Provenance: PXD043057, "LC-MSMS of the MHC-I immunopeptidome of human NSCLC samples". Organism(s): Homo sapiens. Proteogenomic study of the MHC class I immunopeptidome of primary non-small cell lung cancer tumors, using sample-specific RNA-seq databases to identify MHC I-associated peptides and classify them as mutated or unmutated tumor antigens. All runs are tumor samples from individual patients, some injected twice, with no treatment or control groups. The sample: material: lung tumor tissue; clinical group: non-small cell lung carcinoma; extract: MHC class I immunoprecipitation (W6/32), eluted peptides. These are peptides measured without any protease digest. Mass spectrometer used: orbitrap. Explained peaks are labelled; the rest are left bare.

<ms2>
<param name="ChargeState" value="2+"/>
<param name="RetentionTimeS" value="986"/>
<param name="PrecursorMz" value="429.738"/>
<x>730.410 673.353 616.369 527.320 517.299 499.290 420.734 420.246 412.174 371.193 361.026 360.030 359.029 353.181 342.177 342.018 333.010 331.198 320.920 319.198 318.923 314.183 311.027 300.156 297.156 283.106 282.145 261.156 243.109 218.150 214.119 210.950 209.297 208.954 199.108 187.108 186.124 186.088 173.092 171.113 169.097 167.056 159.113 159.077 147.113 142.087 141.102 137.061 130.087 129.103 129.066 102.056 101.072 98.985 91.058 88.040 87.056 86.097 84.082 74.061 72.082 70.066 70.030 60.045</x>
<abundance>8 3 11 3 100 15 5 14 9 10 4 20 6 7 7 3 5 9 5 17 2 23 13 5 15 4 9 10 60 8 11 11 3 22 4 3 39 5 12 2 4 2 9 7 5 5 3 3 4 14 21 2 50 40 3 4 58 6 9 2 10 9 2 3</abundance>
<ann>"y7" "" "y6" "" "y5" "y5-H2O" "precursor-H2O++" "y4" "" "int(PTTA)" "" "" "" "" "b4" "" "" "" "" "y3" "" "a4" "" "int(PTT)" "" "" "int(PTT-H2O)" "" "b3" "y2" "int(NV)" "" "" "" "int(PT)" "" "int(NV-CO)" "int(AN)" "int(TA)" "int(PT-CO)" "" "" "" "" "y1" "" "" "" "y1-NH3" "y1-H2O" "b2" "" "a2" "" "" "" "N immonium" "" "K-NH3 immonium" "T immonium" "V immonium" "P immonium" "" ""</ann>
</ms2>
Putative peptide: GANVPTTAK
ID confidence: 0.99
Chemical formula: C36H63N11O13
Calculated mass: 857.4607 Da
Explained intensity: 69%
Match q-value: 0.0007
Protein: Progesterone-induced-blocking factor 1 (PIBF1, Q8WXW3)
Location: 563-571
Taxon: Homo sapiens
Stretches of unproven order: G1-A2